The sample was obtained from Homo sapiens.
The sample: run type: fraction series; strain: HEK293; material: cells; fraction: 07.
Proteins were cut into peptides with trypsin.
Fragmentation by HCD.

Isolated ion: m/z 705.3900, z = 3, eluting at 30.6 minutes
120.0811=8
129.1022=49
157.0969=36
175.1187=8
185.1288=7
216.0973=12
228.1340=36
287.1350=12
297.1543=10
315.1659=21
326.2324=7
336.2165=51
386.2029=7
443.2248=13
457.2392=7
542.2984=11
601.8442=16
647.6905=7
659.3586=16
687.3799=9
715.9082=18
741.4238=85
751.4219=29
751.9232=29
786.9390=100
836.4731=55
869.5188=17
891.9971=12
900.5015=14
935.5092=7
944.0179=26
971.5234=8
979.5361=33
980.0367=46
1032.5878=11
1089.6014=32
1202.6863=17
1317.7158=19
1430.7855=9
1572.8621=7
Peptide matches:
- [Carbamyl]-IASQVAALDLGYKPGVEAIR (high)
Modifications: carbamylation on the N-terminus; Chemical formula: C94H156N26O29; Calculated mass: 2113.1532 Da; Backbone bonds with an ion: 14 of 19; Protein match: NADH-ubiquinone oxidoreductase 75 kDa subunit, mitochondrial (NDUFS1, P28331); Species: Homo sapiens; Precursor neutral mass: 2113.148 Da; Residues the ladder does not order: P14-I19
Matched peaks:
- a1, 129.1022
- b1, 157.0969
- y1, 175.1187
- internal AL, 185.1288
- internal SQ, 216.0973
- b2, 228.1340
- internal ASQ, 287.1350
- b3-18, 297.1543
- b3, 315.1659
- internal ASQV, 386.2029
- b4, 443.2248
- y11^2, 601.8442
- y12^2, 659.3586
- b13^2, 687.3799
- y13^2, 715.9082
- y7, 741.4238
- y14^2, 751.4219
- y14^2 isotope, 751.9232
- y15^2, 786.9390
- y16^2, 836.4731
- y8, 869.5188
- y17-17^2, 891.9971
- y17^2, 900.5015
- y18-17^2, 935.5092
- y18^2, 944.0179
- y19^2, 979.5361
- y19^2 isotope, 980.0367
- y9, 1032.5878
- y10, 1089.6014
- y11, 1202.6863
- y12, 1317.7158
- y13, 1430.7855
- y15, 1572.8621